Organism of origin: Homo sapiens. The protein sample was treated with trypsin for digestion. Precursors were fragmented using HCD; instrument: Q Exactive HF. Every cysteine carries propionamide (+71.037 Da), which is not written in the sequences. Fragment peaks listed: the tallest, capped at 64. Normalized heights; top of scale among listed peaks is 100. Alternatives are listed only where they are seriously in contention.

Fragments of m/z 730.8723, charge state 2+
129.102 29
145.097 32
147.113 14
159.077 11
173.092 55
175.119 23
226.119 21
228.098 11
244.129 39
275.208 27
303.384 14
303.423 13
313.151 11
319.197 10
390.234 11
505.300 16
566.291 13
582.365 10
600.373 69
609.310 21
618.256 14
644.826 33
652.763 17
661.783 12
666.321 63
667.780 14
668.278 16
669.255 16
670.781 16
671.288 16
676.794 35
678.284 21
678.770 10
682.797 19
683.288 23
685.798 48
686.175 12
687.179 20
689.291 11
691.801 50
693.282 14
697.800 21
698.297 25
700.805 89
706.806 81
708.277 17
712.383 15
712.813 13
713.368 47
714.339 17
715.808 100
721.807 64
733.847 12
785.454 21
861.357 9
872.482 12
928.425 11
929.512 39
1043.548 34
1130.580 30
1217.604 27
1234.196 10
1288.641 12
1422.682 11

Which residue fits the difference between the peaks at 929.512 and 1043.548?
For a gap of 114.036, the match is asparagine (N), with residue mass 114.043.

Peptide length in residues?
Residue count: 15.

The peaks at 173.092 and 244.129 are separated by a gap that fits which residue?
Gap: 71.037 | Match: alanine (A) | Residue mass: 71.037

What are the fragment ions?
147.113 -> y1, 275.208 -> y2, 390.234 -> y3, 600.373 -> y5, 785.454 -> y7, 872.482 -> y8, 929.512 -> y9, 1043.548 -> y10, 1130.580 -> y11, 1217.604 -> y12, 609.310 -> y12²⁺, 1288.641 -> y13, 644.826 -> y13²⁺, 173.092 -> b2, 244.129 -> b3, 129.102 -> y1-H2O, 582.365 -> y5-H2O, 226.119 -> b3-H2O, 313.151 -> b4-H2O, 145.097 -> a2

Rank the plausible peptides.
{"TAASSNGSGQPLDKK": "99%"}

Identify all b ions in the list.
b2 and b3.

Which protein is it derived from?
Interferon-stimulated 20 kDa exonuclease-like 2 (ISG20L2, Q9H9L3), residues 81 to 95.